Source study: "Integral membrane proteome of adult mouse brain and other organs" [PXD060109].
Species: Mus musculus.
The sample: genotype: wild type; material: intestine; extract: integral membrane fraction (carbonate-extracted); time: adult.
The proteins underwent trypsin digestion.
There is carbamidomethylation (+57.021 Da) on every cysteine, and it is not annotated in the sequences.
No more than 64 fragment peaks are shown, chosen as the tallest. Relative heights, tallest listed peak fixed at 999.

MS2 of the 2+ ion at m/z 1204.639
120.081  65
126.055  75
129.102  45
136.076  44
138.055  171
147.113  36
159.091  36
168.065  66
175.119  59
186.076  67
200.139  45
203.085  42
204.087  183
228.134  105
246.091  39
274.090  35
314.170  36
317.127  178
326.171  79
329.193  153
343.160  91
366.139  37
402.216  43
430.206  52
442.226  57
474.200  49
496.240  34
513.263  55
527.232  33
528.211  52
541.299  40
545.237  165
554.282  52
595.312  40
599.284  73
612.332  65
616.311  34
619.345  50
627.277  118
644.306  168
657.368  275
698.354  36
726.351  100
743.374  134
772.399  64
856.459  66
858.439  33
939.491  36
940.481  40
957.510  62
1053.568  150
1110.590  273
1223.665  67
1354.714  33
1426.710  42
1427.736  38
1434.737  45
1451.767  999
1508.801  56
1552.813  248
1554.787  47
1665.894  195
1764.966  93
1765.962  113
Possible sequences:
- AMNLDVVLTPMLGPALDLNTPGR (0.99)
Monoisotopic mass: 2407.2603 Da; Explained intensity: 72%; Taxon: Mus musculus
Assigned peaks:
120.081  65 none
126.055  75 none
129.102  45 none
136.076  44 none
138.055  171 none
147.113  36 none
159.091  36 none
168.065  66 none
175.119  59 y1
186.076  67 none
200.139  45 internal NL-CO
203.085  42 b2
204.087  183 none
228.134  105 internal NL
246.091  39 internal MN
274.090  35 none
314.170  36 internal DVV
317.127  178 b3
326.171  79 none
329.193  153 y3
343.160  91 internal NLD
366.139  37 none
402.216  43 none
430.206  52 none
442.226  57 internal NLDV
474.200  49 internal MNLD
496.240  34 none
513.263  55 none
527.232  33 b5-H2O
528.211  52 b5-NH3
541.299  40 none
545.237  165 b5
554.282  52 none
595.312  40 none
599.284  73 none
612.332  65 none
616.311  34 a6
619.345  50 none
627.277  118 b6-NH3
644.306  168 b6
657.368  275 y6
698.354  36 none
726.351  100 b7-NH3
743.374  134 b7
772.399  64 y7
856.459  66 b8
858.439  33 none
939.491  36 b9-H2O
940.481  40 b9-NH3
957.510  62 b9
1053.568  150 y10
1110.590  273 y11
1223.665  67 y12
1354.714  33 y13
1426.710  42 none
1427.736  38 none
1434.737  45 b14-H2O
1451.767  999 y14
1508.801  56 none
1552.813  248 y15
1554.787  47 none
1665.894  195 y16
1764.966  93 y17
1765.962  113 y17 M+1